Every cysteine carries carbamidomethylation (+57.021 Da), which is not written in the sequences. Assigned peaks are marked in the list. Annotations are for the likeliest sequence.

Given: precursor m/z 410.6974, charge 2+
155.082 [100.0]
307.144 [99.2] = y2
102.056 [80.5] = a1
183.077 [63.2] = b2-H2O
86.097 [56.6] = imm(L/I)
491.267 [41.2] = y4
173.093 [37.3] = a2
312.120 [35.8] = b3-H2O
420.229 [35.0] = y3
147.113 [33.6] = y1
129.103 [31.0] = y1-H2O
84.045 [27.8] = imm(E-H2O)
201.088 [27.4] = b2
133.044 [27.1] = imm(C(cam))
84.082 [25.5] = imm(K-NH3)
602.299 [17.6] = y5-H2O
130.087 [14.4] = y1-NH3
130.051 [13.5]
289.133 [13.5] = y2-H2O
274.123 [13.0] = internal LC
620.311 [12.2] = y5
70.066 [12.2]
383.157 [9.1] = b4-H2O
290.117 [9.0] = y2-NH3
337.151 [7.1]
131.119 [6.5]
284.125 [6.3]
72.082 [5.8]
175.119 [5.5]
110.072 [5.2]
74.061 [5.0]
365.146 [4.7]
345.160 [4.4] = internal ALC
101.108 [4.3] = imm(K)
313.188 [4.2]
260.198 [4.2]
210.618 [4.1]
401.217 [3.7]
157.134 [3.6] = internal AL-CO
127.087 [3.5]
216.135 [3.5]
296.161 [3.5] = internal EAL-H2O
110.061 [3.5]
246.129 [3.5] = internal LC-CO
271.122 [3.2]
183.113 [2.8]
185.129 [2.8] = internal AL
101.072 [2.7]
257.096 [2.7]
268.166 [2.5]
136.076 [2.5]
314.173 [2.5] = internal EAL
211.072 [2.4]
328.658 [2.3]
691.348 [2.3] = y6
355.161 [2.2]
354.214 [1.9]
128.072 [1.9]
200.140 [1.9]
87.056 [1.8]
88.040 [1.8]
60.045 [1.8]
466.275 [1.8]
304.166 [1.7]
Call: EAEALCK
ID confidence: 99%
PTMs: only the fixed ones
Formula: C33H57N9O13S
Calculated monoisotopic mass: 819.3797 Da
Mass error: +0.7 ppm
Matched intensity: 76%
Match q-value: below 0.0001
Source protein: Uncharacterized protein (FUG_LOCUS179095, A0A2H3GNQ7)
Protein positions: 527-533
Organism: Gibberella zeae

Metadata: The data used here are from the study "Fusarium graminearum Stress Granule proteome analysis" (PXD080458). Sample origin: Fusarium graminearum. Conditions of this sample: extract: stress granule-enriched fraction. The proteins underwent trypsin digestion. Instrument for these spectra: Q Exactive.